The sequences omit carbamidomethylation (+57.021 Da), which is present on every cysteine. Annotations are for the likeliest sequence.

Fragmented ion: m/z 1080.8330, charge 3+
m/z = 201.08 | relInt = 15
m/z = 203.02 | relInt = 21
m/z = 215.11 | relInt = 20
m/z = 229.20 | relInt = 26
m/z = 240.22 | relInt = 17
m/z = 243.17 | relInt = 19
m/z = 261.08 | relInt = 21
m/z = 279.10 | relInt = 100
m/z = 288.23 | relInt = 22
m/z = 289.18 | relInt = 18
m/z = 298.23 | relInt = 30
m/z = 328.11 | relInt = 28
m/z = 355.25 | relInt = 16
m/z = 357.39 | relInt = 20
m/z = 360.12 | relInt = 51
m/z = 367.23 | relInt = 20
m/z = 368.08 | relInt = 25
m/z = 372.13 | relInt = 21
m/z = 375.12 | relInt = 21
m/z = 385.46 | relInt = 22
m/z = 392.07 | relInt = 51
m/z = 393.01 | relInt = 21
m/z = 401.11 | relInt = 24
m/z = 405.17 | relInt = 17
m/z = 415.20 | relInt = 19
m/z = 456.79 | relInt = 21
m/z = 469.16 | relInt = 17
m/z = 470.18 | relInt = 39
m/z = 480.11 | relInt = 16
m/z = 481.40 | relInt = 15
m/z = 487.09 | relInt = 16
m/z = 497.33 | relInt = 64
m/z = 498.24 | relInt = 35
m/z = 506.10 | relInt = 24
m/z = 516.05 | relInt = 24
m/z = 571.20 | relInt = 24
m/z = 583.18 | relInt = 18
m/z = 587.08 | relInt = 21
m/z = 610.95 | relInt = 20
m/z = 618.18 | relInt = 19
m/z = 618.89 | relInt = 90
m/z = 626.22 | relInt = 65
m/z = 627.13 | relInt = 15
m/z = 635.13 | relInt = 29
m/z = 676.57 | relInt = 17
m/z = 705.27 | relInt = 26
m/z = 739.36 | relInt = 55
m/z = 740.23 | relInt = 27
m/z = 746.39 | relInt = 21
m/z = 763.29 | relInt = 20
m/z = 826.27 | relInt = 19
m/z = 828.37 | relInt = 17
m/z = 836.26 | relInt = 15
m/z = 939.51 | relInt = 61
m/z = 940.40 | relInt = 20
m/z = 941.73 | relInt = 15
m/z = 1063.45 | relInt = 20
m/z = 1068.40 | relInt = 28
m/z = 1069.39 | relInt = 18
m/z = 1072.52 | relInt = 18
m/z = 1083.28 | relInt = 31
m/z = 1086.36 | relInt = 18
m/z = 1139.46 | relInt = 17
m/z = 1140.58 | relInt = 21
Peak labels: 360.12 = y3, 497.33 = y4, 626.22 = y5, 739.36 = y6, 939.51 = y8, 470.18 = y8^2, 1068.40 = y9, 1139.46 = y10, 618.89 = y11^2, 279.10 = b2, 392.07 = b3, 506.10 = b4, 635.13 = b5, 763.29 = b6, 618.18 = b5-17, 627.13 = y5+i, 740.23 = y6+i, 940.40 = y8+i, 1069.39 = y9+i
Peptide candidates:
#1 M[Oxidation]MLNEQQADGDIDILEGDPAESIIEHANR - weak, 60%
#2 MM[Oxidation]LNEQQADGDIDILEGDPAESIIEHANR - weak, 40%
Taxon: Bacillus subtilis
Precursor neutral mass: 3239.477 Da

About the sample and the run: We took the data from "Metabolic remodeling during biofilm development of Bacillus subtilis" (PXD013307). Material from Bacillus subtilis subsp. subtilis NCIB 3610 = ATCC 6051 = DSM 10 was analysed. The protease here was trypsin. Fragmentation method: HCD. Fragment m/z values are accurate only to about 0.5.